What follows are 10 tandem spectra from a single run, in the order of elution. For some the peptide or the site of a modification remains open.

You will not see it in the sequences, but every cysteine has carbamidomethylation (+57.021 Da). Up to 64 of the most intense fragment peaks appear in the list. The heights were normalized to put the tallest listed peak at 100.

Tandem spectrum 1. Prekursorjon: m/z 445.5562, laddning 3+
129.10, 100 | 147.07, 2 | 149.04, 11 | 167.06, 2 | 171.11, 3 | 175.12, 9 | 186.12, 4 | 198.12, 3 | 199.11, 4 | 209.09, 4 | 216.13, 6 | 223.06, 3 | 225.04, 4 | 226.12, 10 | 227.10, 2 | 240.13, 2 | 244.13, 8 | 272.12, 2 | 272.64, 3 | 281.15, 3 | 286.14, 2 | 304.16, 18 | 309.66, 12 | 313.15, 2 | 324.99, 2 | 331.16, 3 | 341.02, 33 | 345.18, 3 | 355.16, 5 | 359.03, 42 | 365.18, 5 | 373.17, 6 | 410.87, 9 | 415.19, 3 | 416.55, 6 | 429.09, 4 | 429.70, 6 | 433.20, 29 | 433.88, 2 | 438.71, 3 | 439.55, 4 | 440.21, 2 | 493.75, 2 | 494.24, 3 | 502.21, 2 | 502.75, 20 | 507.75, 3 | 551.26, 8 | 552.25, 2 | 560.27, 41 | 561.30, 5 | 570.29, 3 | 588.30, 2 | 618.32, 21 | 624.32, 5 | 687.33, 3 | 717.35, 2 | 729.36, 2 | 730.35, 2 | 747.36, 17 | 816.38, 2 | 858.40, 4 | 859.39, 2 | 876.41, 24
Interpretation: SKDKEEGKEER
Probability: 0.99
Close rivals: nothing close
Protein match: Rab-like protein 6 (RABL6, Q3YEC7)
Residues: 678-688
Annotation: 175.12 y1; 186.12 GK internal; 198.12 b2-H2O; 199.11 b2-NH3; 216.13 b2; 244.13 KD internal; 272.64 y4-NH3(2+); 281.15 y4(2+); 286.14 b5-NH3(2+); 304.16 y2; 309.66 y5(2+); 313.15 b3-H2O; 331.16 b3; 355.16 DKE-H2O internal; 365.18 y6-H2O(2+); 373.17 DKE internal; 415.19 y3-H2O; 416.55 y10(3+); 429.70 y7-H2O(2+); 433.20 y3; 438.71 y7(2+); 439.55 precursor-H2O(3+); 493.75 y8-H2O(2+); 494.24 y8-NH3(2+); 502.21 DKEE internal; 502.75 y8(2+); 551.26 y9-H2O(2+); 560.27 y9(2+); 561.30 y4; 570.29 b5-H2O; 588.30 b5; 618.32 y5; 624.32 y10(2+); 717.35 b6; 729.36 y6-H2O; 747.36 y6; 858.40 y7-H2O; 876.41 y7

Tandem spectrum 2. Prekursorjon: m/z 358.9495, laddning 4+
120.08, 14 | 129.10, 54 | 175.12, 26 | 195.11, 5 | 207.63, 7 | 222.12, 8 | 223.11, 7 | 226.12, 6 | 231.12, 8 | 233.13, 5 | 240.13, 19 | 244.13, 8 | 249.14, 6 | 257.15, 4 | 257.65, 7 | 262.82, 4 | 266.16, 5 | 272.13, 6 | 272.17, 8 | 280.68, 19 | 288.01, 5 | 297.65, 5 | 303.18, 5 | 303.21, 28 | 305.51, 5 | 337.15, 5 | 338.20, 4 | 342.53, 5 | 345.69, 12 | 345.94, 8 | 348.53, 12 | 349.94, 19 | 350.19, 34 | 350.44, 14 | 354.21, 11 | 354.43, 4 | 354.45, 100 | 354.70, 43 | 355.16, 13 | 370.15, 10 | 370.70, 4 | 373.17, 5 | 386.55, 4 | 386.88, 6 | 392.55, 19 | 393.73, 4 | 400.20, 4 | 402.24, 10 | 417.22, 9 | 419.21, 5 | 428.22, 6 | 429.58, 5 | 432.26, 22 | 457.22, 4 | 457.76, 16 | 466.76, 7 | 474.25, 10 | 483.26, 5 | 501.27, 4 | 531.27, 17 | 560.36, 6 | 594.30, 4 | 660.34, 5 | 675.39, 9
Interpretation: EKDKEKDKEKR
Probability: 0.99
Close rivals: nothing close
Protein match: Spectrin beta chain, non-erythrocytic 1 (SPTBN1, Q01082)
Residues: 2346-2356
Annotation: 175.12 y1; 207.63 y3-H2O(2+); 240.13 b2-H2O; 244.13 KD internal; 272.17 y4-NH3(2+); 280.68 y4(2+); 303.21 y2; 338.20 y5(2+); 354.21 y8(3+); 354.45 precursor-H2O(4+); 354.70 precursor-NH3(4+); 355.16 b3-H2O; 370.70 b6-H2O(2+); 373.17 b3; 392.55 y9(3+); 393.73 y6-NH3(2+); 402.24 y6(2+); 428.22 b7-H2O(2+); 432.26 y3; 457.76 y7-H2O(2+); 466.76 y7(2+)

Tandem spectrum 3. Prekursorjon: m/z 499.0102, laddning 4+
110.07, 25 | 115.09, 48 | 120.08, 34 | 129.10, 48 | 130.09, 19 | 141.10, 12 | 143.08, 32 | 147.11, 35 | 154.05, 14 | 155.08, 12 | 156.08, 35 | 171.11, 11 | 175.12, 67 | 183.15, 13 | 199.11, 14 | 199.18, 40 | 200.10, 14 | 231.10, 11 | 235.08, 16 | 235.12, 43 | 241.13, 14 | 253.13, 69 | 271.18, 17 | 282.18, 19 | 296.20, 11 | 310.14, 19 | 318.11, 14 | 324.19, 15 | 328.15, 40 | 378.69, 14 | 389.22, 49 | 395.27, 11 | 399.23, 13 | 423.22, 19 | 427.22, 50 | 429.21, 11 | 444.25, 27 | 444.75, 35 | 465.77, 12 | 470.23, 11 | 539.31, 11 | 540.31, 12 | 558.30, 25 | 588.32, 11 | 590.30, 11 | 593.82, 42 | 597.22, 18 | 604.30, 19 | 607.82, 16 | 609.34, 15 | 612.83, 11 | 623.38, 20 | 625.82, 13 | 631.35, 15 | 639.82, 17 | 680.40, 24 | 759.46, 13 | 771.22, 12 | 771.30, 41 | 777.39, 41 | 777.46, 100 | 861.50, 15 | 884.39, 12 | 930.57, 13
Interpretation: AAPTEVLSM(+15.99)TAQPGPGHGKK
Probability: 0.60
Close rivals: another sequence or form (prob. 0.40)
Annotation: 110.07 imm H; 115.09 a2; 129.10 y1-H2O; 130.09 y1-NH3; 143.08 b2; 147.11 y1; 389.22 y8(2+); 444.75 y9-NH3(2+); 470.23 b5; 604.30 y12-NH3(2+)

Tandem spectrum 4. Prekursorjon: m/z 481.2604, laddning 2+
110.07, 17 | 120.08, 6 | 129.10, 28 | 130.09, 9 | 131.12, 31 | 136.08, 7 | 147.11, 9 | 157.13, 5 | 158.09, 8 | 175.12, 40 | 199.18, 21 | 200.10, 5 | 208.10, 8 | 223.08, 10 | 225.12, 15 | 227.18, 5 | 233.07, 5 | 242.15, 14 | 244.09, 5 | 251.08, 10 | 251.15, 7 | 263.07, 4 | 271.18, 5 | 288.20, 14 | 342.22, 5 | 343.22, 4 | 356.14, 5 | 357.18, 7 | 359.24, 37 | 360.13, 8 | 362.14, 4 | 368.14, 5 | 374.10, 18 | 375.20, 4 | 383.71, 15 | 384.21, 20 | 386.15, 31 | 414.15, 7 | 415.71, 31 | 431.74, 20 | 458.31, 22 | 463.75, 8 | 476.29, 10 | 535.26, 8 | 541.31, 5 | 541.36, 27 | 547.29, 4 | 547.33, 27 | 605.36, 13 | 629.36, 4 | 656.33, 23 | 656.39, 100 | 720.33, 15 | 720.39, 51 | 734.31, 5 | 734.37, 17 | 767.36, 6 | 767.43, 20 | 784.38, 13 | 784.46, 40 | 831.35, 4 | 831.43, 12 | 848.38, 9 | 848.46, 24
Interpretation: IQDM(+15.99)VAIR
Probability: 0.99
Close rivals: nothing close
Protein match: E3 ubiquitin-protein ligase UBR4 (UBR4, Q5T4S7)
Residues: 2211-2218
Annotation: 158.09 y1-NH3; 175.12 y1; 225.12 b2-NH3; 242.15 b2; 271.18 y2-NH3; 288.20 y2; 342.22 y3-NH3; 357.18 b3; 359.24 y3; 415.71 y7-H2O(2+)

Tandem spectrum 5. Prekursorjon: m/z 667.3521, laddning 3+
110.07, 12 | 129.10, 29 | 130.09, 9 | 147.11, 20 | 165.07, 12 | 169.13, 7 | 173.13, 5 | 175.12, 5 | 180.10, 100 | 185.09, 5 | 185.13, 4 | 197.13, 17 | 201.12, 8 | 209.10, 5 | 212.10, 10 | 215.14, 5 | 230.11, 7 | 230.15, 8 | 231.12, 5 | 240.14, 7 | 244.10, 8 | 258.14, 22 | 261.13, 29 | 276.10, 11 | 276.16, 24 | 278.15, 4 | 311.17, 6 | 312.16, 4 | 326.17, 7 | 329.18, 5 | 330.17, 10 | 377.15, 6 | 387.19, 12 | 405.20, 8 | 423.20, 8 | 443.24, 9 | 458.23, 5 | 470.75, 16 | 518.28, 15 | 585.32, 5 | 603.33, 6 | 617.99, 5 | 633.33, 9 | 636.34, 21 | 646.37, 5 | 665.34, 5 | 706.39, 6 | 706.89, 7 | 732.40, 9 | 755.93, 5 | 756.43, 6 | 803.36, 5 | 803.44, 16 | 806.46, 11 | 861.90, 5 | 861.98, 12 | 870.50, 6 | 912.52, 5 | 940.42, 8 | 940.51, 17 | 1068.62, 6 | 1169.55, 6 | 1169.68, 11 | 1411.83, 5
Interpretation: IM(+15.99)QTVEITKHAVDIEEK
Probability: 0.90
Close rivals: nothing close
Protein match: Septin-4 (SEPTIN4, O43236)
Residues: 182-198
Annotation: 110.07 imm H; 129.10 y1-H2O; 130.09 y1-NH3; 147.11 y1; 197.13 b2-CH4SO; 258.14 y2-H2O; 261.13 b2; 276.16 y2; 311.17 QTV-H2O internal; 312.16 TVE-H2O internal; 329.18 QTV internal; 330.17 TVE internal; 377.15 M(+15.99)QT internal; 387.19 y3-H2O; 405.20 y3; 458.23 QTVE internal; 470.75 y8(2+); 518.28 y4

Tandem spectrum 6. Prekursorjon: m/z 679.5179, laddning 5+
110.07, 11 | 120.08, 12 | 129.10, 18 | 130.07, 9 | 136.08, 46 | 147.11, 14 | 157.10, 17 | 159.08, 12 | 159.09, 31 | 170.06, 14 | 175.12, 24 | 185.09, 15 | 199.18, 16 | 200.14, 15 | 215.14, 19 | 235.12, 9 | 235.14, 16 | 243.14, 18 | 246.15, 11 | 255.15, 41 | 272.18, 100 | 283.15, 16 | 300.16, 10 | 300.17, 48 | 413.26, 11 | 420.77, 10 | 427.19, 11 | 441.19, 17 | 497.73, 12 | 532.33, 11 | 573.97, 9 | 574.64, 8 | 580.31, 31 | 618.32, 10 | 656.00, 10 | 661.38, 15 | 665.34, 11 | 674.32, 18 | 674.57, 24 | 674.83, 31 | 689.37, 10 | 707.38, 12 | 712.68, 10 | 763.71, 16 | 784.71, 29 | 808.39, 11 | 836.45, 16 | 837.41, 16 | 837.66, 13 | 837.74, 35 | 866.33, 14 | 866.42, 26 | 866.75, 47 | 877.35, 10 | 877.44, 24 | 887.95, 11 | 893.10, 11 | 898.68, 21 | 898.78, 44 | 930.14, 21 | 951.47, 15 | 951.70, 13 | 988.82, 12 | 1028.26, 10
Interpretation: WLLEGTPSSASEGDEDLRRQM(+15.99)QDDEQKTR
Probability: 0.60
Close rivals: another sequence or form (prob. 0.40)
Annotation: 159.09 imm W; 175.12 y1; 272.18 a2; 300.17 b2; 413.26 b3

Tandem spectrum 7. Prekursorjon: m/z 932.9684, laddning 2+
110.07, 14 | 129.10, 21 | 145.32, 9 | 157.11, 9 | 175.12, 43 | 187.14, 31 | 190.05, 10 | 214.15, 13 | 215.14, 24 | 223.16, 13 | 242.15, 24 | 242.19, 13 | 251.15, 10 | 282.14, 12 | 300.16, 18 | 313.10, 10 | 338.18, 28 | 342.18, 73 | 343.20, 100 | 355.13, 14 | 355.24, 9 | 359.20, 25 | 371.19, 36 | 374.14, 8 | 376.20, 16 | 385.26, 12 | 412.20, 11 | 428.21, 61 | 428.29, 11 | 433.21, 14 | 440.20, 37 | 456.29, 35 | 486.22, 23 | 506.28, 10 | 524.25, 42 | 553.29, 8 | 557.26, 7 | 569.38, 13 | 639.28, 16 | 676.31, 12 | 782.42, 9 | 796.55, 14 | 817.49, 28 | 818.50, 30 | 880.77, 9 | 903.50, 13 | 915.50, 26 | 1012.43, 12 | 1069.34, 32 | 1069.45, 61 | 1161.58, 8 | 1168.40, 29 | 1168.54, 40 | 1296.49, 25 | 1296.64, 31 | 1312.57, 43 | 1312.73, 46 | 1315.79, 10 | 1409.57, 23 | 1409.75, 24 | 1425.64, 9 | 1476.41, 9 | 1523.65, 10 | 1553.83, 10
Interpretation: TLQLLKVGEEDDGEYR
Probability: 0.99
Close rivals: nothing close
Protein match: Neural cell adhesion molecule L1 (L1CAM, P32004)
Residues: 296-311
Annotation: 157.11 y1-H2O; 175.12 y1; 187.14 a2; 215.14 b2; 338.18 y2; 343.20 b3; 355.24 LQL internal; 428.29 a4; 456.29 b4; 524.25 y4; 569.38 b5; 639.28 y5

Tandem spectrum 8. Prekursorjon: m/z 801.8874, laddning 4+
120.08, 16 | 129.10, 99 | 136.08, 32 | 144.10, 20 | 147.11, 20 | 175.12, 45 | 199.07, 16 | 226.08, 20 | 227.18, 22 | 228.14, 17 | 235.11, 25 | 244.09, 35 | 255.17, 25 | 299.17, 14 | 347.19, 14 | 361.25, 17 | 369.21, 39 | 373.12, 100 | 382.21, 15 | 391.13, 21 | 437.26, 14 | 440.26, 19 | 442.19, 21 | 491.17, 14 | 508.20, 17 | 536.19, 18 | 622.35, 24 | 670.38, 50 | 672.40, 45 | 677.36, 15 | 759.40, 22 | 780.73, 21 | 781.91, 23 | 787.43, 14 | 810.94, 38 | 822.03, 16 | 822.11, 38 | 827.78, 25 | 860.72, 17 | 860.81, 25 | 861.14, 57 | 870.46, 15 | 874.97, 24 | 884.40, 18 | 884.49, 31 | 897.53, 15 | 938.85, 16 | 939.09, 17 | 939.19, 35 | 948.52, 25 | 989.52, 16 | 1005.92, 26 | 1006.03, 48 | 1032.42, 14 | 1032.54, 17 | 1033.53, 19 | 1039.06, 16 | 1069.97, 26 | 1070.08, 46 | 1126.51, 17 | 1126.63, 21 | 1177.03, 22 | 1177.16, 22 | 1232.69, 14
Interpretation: ENM(+15.99)YAVQTLKDFQYVDRDGKDQGVNVR
Probability: 0.60
Close rivals: another sequence or form (prob. 0.40)
Annotation: 120.08 imm F; 136.08 imm Y; 175.12 y1; 226.08 b2-H2O; 244.09 b2; 373.12 b3-H2O; 391.13 b3

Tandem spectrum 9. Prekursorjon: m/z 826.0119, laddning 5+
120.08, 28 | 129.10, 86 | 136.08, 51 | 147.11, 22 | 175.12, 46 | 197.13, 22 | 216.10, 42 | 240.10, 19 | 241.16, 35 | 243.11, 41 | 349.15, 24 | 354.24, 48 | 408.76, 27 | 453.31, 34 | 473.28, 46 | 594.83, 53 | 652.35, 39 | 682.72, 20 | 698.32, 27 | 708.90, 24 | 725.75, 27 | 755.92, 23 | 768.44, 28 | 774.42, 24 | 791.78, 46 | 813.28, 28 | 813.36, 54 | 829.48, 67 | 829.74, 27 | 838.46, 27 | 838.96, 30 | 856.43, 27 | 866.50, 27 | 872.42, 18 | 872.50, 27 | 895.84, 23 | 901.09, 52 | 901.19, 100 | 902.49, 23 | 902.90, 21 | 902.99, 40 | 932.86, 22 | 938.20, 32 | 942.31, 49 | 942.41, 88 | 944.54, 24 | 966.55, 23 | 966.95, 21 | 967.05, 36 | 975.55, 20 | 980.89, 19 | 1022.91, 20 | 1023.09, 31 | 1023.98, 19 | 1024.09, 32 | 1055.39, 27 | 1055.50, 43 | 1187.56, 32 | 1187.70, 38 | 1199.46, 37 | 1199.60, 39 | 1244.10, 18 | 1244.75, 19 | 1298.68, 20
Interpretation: (-17.03)-QLDDKDDEINQQSQLAEKLKQQMLDQDELLASTRR
Probability: 0.60
Close rivals: another sequence or form (prob. 0.40)
Annotation: 175.12 y1; 197.13 a2; 408.76 y7(2+); 473.28 y8(2+); 1298.68 y22-H2O(2+)

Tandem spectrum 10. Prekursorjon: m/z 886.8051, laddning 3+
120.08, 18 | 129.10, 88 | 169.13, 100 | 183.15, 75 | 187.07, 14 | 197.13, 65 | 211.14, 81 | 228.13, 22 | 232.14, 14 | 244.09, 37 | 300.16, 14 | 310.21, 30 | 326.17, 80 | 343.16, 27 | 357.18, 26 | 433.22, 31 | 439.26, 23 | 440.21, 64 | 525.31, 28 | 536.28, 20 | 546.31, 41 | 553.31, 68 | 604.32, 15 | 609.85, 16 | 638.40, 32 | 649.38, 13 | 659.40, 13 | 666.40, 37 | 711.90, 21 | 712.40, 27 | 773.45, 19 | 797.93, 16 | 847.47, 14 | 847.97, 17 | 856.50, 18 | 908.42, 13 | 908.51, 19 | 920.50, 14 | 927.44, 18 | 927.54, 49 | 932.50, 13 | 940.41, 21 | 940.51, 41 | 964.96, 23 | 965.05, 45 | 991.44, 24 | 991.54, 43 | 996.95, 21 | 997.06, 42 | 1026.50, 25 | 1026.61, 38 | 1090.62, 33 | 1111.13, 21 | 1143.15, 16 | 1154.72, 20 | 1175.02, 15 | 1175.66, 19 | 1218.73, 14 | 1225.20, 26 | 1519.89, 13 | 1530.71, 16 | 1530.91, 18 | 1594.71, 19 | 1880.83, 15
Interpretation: IPVENILGEVGDGFKVAM(+15.99)NILNSGR
Probability: 0.90
Close rivals: nothing close
Protein match: Complex I assembly factor ACAD9, mitochondrial (ACAD9, Q9H845)
Residues: 280-304
Annotation: 120.08 imm F; 183.15 a2; 211.14 b2; 232.14 y2; 310.21 b3; 343.16 VEN internal; 357.18 ENI internal; 433.22 y4; 439.26 b4; 525.31 a5; 536.28 b5-NH3; 546.31 y5; 553.31 b5; 609.85 y11(2+); 659.40 y6; 666.40 b6; 711.90 y13(2+); 712.40 y13(2+) M+1

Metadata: Sampled organism(s): Homo sapiens. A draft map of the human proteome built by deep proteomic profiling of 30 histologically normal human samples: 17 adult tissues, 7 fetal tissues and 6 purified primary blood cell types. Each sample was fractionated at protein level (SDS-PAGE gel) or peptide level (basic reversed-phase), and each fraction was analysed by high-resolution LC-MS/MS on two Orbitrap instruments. Recorded for this sample: clinical group: histologically normal; time: adult; material: frontal cortex; extract: basic reversed-phase peptide fractionation; method: basic reversed-phase fractionation, LTQ Orbitrap Elite; fraction: 16. The proteins had been digested by trypsin. Spectra were acquired by HCD fragmentation.